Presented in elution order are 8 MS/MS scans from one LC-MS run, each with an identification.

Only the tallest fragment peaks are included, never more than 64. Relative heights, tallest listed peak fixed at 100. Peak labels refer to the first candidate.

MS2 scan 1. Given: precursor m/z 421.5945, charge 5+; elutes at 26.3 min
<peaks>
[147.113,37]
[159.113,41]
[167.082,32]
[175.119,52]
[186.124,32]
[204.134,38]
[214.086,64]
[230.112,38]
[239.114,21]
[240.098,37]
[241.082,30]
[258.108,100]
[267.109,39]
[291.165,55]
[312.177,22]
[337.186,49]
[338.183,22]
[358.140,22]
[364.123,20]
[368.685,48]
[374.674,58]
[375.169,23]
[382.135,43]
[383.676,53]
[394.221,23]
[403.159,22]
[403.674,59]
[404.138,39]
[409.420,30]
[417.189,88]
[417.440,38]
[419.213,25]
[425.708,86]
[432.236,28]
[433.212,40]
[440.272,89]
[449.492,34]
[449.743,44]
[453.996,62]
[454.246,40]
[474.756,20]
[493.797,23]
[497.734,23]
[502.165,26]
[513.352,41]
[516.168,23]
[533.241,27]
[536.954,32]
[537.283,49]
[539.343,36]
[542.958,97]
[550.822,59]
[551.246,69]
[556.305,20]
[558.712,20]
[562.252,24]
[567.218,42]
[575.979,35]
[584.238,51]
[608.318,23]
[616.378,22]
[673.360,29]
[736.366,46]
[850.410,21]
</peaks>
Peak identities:
147.113,y1 +K
204.134,y2 +G
291.165,y3 +S
551.246,y5 +EM
736.366,y7 +GK
368.685,y7^2+
850.410,y8 +N
425.708,y8^2+
267.109,b2 +HE
382.135,b3 +D
567.218,b5 +AN
383.676,b7^2+ +KA
433.212,b8^2+ +V
497.734,b9^2+ +E
562.252,b10^2+ +E
375.169,b10^3+
186.124,y2-18
533.241,y5-18
417.189,y8-17^2+
364.123,b3-18
374.674,b7-18^2+
239.114,a2
Top hit: HEDANKAVEEMNGKEMSGK
How sure: 99%
Could also be: nothing close
Explained intensity: 36%; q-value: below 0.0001; Residues whose order the peaks leave open: H1-E2, A4-N5, K6-A7, G13-K14, E15-M16

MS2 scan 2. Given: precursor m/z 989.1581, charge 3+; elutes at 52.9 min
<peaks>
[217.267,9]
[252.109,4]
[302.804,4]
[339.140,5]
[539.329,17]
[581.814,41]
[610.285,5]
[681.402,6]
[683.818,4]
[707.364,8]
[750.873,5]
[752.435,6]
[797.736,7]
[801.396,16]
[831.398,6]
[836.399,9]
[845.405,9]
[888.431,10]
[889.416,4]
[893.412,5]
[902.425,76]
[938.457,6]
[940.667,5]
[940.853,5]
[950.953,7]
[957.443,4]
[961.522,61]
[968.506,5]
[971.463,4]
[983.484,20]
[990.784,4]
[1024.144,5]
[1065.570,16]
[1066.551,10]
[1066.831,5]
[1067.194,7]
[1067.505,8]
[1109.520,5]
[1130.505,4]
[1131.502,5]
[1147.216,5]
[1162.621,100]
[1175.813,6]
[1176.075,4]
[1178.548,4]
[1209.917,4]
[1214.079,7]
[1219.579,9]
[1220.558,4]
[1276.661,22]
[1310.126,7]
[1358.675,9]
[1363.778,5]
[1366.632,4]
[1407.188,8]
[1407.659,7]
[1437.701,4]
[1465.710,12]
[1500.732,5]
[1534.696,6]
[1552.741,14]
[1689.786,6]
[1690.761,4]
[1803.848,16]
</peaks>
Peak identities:
539.329,y5
681.402,y7 +AA
752.435,y8 +A
968.506,y10 +SE
1065.570,y11 +P
1162.621,y12 +P
581.814,y12^2+
1276.661,y13 +N
707.364,y14^2+ +H
1500.732,y15 +S
750.873,y15^2+
938.457,y18^2+ +EFV
1176.075,y23^2+
1219.579,b13
610.285,b13^2+
1366.632,b14 +F
683.818,b14^2+
1465.710,b15 +V
1552.741,b16 +S
1689.786,b17 +H
845.405,b17^2+
1803.848,b18 +N
902.425,b18^2+
950.953,b19^2+ +P
1178.548,b24^2+
1214.079,b25^2+ +A
836.399,b17-18^2+
893.412,b18-18^2+
983.484,precursor-17^3+
252.109,internal HN
339.140,internal SHN
Top hit: VSAGRGSMSSGLEFVSHNPPSEAAAPPVAR
How sure: 90%
Could also be: nothing close
Explained intensity: 64%; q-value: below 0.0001; Residues whose order the peaks leave open: V1-S7, M8-L12, S21-E22, P26-R30

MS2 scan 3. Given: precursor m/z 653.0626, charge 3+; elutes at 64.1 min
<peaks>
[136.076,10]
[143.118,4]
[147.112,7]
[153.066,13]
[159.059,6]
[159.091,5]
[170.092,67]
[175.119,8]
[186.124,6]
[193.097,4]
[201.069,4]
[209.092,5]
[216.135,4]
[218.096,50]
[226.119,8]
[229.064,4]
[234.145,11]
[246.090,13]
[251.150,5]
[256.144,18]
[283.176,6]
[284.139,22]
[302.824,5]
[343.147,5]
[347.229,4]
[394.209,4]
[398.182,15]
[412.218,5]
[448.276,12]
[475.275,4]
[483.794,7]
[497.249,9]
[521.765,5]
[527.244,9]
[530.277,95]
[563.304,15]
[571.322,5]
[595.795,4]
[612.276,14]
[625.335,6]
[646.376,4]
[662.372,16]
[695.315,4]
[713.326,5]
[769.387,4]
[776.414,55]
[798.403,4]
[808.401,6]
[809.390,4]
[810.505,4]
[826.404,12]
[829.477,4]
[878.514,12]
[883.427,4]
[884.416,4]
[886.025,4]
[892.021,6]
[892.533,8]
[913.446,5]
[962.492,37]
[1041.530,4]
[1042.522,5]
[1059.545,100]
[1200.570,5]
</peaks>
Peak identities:
175.119,y1 +R
571.322,y5
878.514,y8 +PPL
483.794,b8^2+
892.021,b16^2+
475.275,b8-17^2+
143.118,a2
Top hit: AVLEQLRRLPPLPAVER
How sure: 90%
Could also be: nothing close
Explained intensity: 6%; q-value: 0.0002; Residues whose order the peaks leave open: A1-R8, P10-L12, P13-E16

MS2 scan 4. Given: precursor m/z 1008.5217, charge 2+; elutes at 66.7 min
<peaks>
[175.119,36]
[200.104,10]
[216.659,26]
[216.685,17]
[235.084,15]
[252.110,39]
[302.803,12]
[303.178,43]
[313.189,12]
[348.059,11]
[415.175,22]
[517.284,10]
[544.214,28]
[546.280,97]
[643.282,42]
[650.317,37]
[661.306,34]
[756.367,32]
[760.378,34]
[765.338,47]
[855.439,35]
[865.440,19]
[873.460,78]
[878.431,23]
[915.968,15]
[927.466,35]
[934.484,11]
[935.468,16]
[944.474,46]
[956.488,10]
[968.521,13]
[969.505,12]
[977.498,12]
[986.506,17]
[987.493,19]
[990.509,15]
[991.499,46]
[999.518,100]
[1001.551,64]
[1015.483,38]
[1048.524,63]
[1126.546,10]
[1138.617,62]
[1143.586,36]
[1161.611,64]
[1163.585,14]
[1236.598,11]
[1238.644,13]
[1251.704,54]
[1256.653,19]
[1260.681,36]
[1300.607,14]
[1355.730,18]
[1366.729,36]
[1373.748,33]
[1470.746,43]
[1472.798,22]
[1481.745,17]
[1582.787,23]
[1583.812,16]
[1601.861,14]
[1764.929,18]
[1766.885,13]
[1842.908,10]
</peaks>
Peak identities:
175.119,y1 +R
546.280,y4 +NWA
661.306,y5 +D
760.378,y6 +V
873.460,y7 +L
1001.551,y8 +K
1138.617,y9 +H
1251.704,y10 +L
1366.729,y11 +D
1481.745,y12 +D
1582.787,y13 +T
865.440,y14^2+ +F
915.968,y15^2+ +T
944.474,y16^2+ +G
650.317,b6
765.338,b7 +D
878.431,b8 +L
1015.483,b9 +H
1143.586,b10 +K
1256.653,b11 +L
1355.730,b12 +V
1470.746,b13 +D
643.282,y5-18
855.439,y7-18
935.468,y16-18^2+
517.284,b5-18
1126.546,b10-17
1238.644,b11-18
987.493,a9
999.518,precursor-18^2+
Top hit: KGTFTDDLHKLVDNWAR
How sure: 99%
Could also be: nothing close
Explained intensity: 59%; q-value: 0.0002; Residues whose order the peaks leave open: N14-A16

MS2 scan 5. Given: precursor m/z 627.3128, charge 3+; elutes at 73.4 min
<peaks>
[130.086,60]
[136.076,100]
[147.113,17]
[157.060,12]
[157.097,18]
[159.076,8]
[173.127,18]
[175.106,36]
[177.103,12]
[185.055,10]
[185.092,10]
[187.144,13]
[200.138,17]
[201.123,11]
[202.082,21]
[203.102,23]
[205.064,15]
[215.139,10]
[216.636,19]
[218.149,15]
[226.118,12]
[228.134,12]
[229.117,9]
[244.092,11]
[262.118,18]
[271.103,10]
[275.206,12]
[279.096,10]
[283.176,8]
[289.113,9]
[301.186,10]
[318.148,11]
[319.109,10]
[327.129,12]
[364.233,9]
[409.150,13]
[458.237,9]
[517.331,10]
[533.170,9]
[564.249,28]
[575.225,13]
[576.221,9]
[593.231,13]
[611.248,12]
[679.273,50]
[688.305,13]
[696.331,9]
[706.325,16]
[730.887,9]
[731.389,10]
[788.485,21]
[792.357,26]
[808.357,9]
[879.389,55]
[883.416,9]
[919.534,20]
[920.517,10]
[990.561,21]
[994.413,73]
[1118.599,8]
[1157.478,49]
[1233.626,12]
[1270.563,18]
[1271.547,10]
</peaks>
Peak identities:
147.113,y1 +K
275.206,y2 +K
517.331,y4 +LE
788.485,y7 +SAL
919.534,y8 +M
990.561,y9 +A
730.887,y13^2+
202.082,b2 +SN
289.113,b3 +S
130.086,y1-17
185.055,b2-17
271.103,b3-18
731.389,y13^2+ M+1
Top hit: SNSMNLDQAMSALLEKK
How sure: 99%
Could also be: nothing close
Explained intensity: 20%; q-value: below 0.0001; Residues whose order the peaks leave open: S1-N2, N5-Q8, S11-L13, L14-E15

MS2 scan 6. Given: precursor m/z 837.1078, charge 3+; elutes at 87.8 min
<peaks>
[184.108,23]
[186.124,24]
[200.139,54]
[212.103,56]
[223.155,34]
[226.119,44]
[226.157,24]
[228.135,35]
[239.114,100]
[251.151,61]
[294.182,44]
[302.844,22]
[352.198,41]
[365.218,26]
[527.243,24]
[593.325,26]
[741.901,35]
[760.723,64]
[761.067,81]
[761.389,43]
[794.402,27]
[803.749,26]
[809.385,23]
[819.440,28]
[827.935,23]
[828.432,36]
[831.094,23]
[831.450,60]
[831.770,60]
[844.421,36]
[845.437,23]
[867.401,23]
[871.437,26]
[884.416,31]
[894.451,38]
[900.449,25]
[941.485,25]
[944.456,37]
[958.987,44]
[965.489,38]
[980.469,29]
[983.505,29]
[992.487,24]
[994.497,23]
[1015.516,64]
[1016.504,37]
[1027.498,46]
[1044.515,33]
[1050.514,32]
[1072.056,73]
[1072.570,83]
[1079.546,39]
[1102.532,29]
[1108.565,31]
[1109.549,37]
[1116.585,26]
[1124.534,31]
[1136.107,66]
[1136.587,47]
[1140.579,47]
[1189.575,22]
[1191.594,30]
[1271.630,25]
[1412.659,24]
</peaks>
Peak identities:
294.182,y2 +FK
365.218,y3 +A
593.325,y5 +LD
1027.498,y9
900.449,y15^2+
1015.516,y17^2+ +TE
1072.056,y18^2+ +L
1140.579,y19^2+ +H
760.723,y19^3+
794.402,y20^3+ +T
184.108,b3^2+ +KTH
741.901,b12^2+
827.935,b14^2+ +TA
958.987,b16^2+ +FD
1108.565,b19^2+ +LDA
1124.534,y10-18
819.440,b14-17^2+
831.094,precursor-18^3+
352.198,internal THL
828.432,b14^2+ M+1
Top hit: KTHLTELQRFLDTAFDLDAFK
How sure: 90%
Could also be: nothing close
Explained intensity: 31%; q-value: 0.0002; Residues whose order the peaks leave open: T5-E6, L7-D12, T13-A14, F15-D16, L17-D18, F20-K21

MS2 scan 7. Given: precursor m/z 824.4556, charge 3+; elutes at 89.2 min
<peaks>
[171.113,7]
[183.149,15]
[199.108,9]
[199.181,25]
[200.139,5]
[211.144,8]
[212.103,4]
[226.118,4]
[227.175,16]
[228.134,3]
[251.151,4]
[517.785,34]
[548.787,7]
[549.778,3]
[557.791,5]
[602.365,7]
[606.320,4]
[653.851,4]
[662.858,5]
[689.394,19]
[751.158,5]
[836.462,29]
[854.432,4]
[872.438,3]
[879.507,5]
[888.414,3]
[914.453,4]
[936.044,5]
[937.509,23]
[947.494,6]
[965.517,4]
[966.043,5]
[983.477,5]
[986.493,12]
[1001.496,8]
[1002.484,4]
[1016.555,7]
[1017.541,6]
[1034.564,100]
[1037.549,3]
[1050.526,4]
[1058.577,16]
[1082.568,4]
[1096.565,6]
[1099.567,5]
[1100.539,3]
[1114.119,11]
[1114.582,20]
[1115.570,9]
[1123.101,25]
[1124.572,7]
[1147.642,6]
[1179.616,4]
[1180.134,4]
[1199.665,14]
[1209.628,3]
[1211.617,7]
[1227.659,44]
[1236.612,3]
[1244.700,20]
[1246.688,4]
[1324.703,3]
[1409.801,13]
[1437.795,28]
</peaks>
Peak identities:
602.365,y5
689.394,y6 +S
836.462,y7 +F
937.509,y8 +T
1034.564,y9 +P
517.785,y9^2+
1147.642,y10 +L
1244.700,y11 +P
1058.577,y19^2+
1123.101,y20^2+ +E
227.175,b2 +LL
914.453,b8
1114.582,b10 +IS
557.791,b10^2+
1227.659,b11 +L
1324.703,b12 +P
662.858,b12^2+
1437.795,b13 +L
1016.555,y9-18
1017.541,y9-17
1096.565,b10-18
548.787,b10-18^2+
653.851,b12-18^2+
199.181,a2
1199.665,a11
1409.801,a13
171.113,internal PT-28
183.149,internal LP-28
199.108,internal PT
200.139,internal LN-28
211.144,internal LP
228.134,internal LN
Top hit: LLEGEESRISLPLPTFSSLNLR
How sure: 99%
Could also be: nothing close
Explained intensity: 77%; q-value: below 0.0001; Residues whose order the peaks leave open: G4-R8, I9-S10, S18-R22

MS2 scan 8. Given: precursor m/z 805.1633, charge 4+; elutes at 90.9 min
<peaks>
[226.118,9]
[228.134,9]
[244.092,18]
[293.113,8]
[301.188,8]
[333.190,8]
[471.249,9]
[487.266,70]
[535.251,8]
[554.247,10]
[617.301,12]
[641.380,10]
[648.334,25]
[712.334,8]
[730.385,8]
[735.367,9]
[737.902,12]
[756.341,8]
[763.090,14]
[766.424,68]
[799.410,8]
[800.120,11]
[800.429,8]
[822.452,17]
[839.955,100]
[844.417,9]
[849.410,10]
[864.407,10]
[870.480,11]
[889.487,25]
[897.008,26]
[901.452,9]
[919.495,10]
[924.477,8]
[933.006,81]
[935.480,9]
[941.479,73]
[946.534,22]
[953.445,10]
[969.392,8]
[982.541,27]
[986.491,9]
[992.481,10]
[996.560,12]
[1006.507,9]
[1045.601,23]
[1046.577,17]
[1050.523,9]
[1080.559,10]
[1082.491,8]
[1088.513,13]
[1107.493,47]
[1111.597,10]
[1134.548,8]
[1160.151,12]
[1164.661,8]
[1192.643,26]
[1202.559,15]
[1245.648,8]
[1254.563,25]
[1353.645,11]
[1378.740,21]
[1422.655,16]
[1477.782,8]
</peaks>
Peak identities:
333.190,y2 +WK
487.266,y4 +PG
919.495,y8
737.902,y13^2+
766.424,y14^2+ +G
839.955,y15^2+ +F
889.487,y16^2+ +V
933.006,y17^2+ +S
982.541,y18^2+ +V
535.251,b4
648.334,b5 +L
735.367,b6 +S
864.407,b7 +E
1107.493,b9 +QD
554.247,b9^2+
1254.563,b10 +F
1353.645,b11 +V
1422.655,b12-18
244.092,internal EN
Top hit: KENYLSEQDFVSVFGITRGQFTALPGWK
How sure: 99%
Could also be: nothing close
Explained intensity: 50%; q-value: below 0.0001; Residues whose order the peaks leave open: K1-Y4, Q8-D9, I16-Q20, F21-L24, P25-G26, W27-K28

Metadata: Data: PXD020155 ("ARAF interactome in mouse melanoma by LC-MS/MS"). The sample under study is from Mus musculus. Conditions of this sample: strain: NRAS-mutated mouse melanoma cells; material: cultured melanoma cells; medium: HAM F-12 with 10% fetal bovine serum; extract: anti-ARAF immunoprecipitation, on-bead tryptic digest. The proteins had been digested by trypsin. Acquired on Q Exactive HF-X with HCD.